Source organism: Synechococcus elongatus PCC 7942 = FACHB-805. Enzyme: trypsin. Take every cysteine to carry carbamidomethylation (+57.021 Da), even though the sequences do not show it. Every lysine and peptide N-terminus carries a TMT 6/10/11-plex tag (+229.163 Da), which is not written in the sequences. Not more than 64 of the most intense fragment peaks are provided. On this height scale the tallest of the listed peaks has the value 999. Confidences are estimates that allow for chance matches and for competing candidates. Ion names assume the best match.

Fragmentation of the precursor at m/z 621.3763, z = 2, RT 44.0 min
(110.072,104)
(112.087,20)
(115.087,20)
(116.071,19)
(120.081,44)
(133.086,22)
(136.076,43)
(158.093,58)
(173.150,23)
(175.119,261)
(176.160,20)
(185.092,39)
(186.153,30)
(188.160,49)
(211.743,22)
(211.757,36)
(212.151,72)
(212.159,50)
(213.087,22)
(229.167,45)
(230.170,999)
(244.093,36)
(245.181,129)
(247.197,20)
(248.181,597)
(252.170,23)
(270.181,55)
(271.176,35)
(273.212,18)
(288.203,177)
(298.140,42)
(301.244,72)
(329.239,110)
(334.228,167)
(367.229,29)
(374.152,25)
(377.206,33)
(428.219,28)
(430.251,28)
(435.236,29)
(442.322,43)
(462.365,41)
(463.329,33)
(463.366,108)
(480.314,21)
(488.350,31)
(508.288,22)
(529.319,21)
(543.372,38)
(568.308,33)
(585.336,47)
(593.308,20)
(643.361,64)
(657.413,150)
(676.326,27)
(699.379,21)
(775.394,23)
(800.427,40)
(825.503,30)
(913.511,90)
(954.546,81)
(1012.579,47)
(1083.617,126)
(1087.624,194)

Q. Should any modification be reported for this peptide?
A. The answer is no.

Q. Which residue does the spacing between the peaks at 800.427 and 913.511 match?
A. A gap of 113.084 fits leucine or isoleucine (L/I), residue mass 113.084.

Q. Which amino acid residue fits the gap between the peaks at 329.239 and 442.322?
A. The observed gap, 113.083, agrees with the residue mass of leucine or isoleucine (L/I), 113.084.

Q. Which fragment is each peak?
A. 112.087 imm. R-NH3; 158.093 y1-NH3; 175.119 y1; 230.170 intact tag; 271.176 y2-NH3; 288.203 y2; 298.140 internal PAE; 301.244 a1; 329.239 b1; 442.322 b2; 543.372 b3; 568.308 y5-NH3; 585.336 y5; 657.413 b4; 699.379 y6; 800.427 y7; 825.503 b6; 913.511 y8; 954.546 b7

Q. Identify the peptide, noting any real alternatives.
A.
1. VLTNPAEIR | 99%

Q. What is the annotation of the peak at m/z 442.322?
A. The m/z 442.322 peak is b2, meaning the first 2 residues (VL), charge 1+.

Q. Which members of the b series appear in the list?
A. b1, b2, b3, b4, b6 and b7.

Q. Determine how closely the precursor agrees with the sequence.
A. The calculated value is m/z 621.3744, and the resulting error is +3.1 ppm.

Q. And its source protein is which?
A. NAD(P)H-quinone oxidoreductase subunit K (ndhK, Q31P08), residues 2 to 10.